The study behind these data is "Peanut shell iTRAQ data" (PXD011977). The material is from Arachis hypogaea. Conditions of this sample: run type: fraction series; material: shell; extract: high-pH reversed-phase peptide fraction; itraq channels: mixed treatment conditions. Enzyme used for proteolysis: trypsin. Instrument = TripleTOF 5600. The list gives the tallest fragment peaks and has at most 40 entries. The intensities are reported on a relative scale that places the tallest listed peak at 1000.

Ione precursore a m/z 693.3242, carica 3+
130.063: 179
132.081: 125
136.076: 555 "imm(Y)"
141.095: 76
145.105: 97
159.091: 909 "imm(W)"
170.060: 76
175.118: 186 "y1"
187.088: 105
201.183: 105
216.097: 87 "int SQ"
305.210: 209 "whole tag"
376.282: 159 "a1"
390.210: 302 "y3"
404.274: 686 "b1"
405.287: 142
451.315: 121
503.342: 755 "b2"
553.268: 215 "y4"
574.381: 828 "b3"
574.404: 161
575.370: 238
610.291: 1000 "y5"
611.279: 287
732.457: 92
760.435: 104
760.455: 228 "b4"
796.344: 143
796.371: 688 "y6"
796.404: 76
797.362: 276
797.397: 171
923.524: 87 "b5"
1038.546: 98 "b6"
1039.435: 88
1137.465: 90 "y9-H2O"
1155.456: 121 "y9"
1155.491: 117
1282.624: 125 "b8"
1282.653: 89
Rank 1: [iTRAQ8plex]-VVAWYDN[Deamidated]EWGYSQR (0.80); else [iTRAQ8plex]-VVAWYDNEWGYSQR picked at isotope +1 (0.15)
A deamidated peptide is hard to tell from a heavier isotope of the unmodified one.